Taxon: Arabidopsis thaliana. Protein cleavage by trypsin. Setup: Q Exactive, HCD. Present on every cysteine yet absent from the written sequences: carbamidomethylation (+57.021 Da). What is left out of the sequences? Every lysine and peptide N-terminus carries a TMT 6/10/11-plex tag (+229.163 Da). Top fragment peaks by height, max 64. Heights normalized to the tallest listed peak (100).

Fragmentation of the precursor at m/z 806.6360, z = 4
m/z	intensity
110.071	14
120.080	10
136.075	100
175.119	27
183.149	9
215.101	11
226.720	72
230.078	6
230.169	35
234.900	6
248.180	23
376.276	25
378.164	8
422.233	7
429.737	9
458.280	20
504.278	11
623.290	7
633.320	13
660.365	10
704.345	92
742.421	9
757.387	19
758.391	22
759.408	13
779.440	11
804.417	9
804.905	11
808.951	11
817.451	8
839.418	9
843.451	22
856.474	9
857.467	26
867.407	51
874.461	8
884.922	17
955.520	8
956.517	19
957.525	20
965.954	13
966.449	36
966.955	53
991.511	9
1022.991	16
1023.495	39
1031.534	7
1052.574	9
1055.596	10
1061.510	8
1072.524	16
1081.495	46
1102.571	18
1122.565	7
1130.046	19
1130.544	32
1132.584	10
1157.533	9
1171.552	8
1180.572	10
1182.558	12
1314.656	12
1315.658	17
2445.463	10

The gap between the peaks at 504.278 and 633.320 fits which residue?
The match is glutamate (E): gap 129.042, residue mass 129.043.

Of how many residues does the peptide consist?
The peptide has 25 residues.

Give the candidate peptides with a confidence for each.
#1 LDMDYVDVLYCHRPDASTPIEETVR, probability 90%

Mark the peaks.
136.075: Imm-Y; 704.345: b4; 867.407: b5; 1081.495: b7; 230.169: whole tag; 175.119: y1; 843.451: y7; 458.280: b2; 1102.571: y10; 1315.658: y12 13C; 110.071: Imm-H; 633.320: y5; 965.954: y16^2; 1182.558: b18-NH3^2; 1314.656: y12; 504.278: y4; 215.101: internal-VD; 1180.572: b8; 839.418: a5; 804.417: y14^2; 1061.510: b15^2; 378.164: internal-DYV; 1031.534: y9; 422.233: y7^2

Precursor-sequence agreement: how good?
-11.8 ppm, based on a calculated m/z of 806.6455.